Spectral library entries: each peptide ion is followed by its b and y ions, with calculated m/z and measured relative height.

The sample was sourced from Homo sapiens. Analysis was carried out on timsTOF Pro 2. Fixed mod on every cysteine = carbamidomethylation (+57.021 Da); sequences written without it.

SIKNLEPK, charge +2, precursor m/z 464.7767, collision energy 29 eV
244.166;100 (y_2)
373.208;30 (y_3)
556.345;38 (b_5)
600.335;48 (y_5)
685.388;47 (b_6)
728.430;58 (y_6)

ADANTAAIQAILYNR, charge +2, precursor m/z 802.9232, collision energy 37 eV
258.108;31 (b_3)
289.162;34 (y_2)
372.151;35 (b_4)
452.225;49 (y_3)
473.199;32 (b_5)
544.236;34 (b_6)
565.309;71 (y_4)
615.273;53 (b_7)
678.393;35 (y_5)
728.357;31 (b_8)
749.430;100 (y_6)
856.416;23 (b_9)
877.489;98 (y_7)
927.453;39 (b_10)
990.573;39 (y_8)
1040.537;21 (b_11)
1061.610;39 (y_9)
1132.647;41 (y_10)
1153.621;14 (b_12)
1233.695;46 (y_11)
1347.738;17 (y_12)
1430.727;12 (b_14)

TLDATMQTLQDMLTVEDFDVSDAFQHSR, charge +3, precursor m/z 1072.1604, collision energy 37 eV
502.251;13 (b_5)
654.802;49 (y_11++)
674.337;14 (y_5)
712.315;77 (y_12++)
761.350;11 (b_7)
862.398;70 (b_8)
876.895;100 (y_15++)
947.433;46 (y_8)
998.957;26 (y_17++)
1120.500;82 (y_19++)
1177.042;56 (y_20++)
1227.566;44 (y_21++)
1291.595;11 (y_22++)
1500.671;74 (y_26++)

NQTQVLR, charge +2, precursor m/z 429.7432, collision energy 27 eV
243.109;11 (b_2)
288.203;27 (y_2)
344.156;11 (b_3)
387.271;19 (y_3)
515.330;32 (y_4)
571.283;16 (b_5)
616.378;100 (y_5)
684.367;13 (b_6)
744.436;4 (y_6)

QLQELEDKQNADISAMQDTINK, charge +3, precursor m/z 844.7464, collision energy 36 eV
261.156;67 (y_2)
425.210;61 (y_7++)
499.251;38 (b_4)
504.245;93 (y_9++)
560.787;76 (y_10++)
590.314;42 (y_5)
649.323;96 (b_11++)
706.836;63 (b_12++)
718.373;11 (y_6)
741.378;46 (b_6)
763.378;76 (b_13++)
806.894;88 (b_14++)
838.917;46 (y_15++)
849.413;100 (y_7)
896.431;56 (y_16++)
920.451;65 (y_8)
1007.483;38 (y_9)
1017.494;73 (y_18++)
1082.015;84 (y_19++)
1112.558;55 (b_9)
1120.567;25 (y_10)
1146.045;81 (y_20++)
1202.587;21 (y_21++)
1235.594;64 (y_11)

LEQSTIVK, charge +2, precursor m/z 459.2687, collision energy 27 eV
243.134;6 (b_2)
246.181;7 (y_2)
359.265;8 (y_3)
371.193;6 (b_3)
458.225;2 (b_4)
460.313;6 (y_4)
547.345;12 (y_5)
559.272;1 (b_5)
672.356;7 (b_6)
675.404;100 (y_6)
771.425;4 (b_7)
804.446;40 (y_7)

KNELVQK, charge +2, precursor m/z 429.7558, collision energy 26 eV
243.145;34 (b_2)
374.240;90 (y_3)
485.272;100 (b_4)
584.340;5 (b_5)
616.366;26 (y_5)
712.399;28 (b_6)
730.409;14 (y_6)

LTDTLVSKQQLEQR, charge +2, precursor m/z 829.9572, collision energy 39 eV
432.220;100 (y_3)
801.421;69 (y_6)
929.516;38 (y_7)
1016.548;60 (y_8)
1115.617;43 (y_9)

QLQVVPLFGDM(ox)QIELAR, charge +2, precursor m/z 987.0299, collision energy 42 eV
359.240;53 (y_3)
370.208;83 (b_3)
469.277;100 (b_4)
488.283;63 (y_4)
568.345;93 (b_5)
665.398;74 (b_6)
778.482;60 (b_7)
982.572;37 (b_9)
991.488;50 (y_8)
1048.509;50 (y_9)
1097.599;45 (b_10)
1195.578;30 (y_10)
1308.662;23 (y_11)
1405.714;38 (y_12)
1485.777;44 (b_13)
1504.783;55 (y_13)
1603.851;39 (y_14)

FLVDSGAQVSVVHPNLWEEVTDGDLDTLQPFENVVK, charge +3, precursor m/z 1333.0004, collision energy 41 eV
818.404;60 (b_8)
832.444;100 (b_16++)
832.456;31 (y_7)
917.473;54 (b_9)
960.515;33 (y_8)
1212.098;70 (b_22++)
1329.650;64 (y_23++)
1339.700;38 (b_13)

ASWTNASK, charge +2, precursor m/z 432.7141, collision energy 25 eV
345.156;82 (b_3)
419.225;21 (y_4)
446.203;40 (b_4)
520.273;100 (y_5)
560.246;26 (b_5)
706.352;93 (y_6)
718.315;21 (b_7)
793.384;72 (y_7)

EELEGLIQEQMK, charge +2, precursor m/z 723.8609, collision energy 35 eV
259.092;31 (b_2)
278.153;6 (y_2)
372.177;34 (b_3)
406.212;13 (y_3)
501.219;19 (b_4)
535.254;19 (y_4)
558.241;13 (b_5)
663.313;36 (y_5)
671.325;31 (b_6)
776.397;30 (y_6)
784.409;17 (b_7)
889.481;19 (y_7)
912.467;11 (b_8)
946.503;100 (y_8)
1041.510;3 (b_9)
1075.545;40 (y_9)
1169.568;11 (b_10)
1188.629;15 (y_10)

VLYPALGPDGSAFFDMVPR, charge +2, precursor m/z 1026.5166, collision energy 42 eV
272.172;100 (y_2)
376.223;48 (b_3)
544.313;48 (b_5)
657.397;67 (b_6)
714.419;44 (b_7)
764.376;31 (y_6)
911.444;42 (y_7)
982.482;60 (y_8)
1126.535;32 (y_10)
1338.615;12 (y_12)
1395.636;52 (y_13)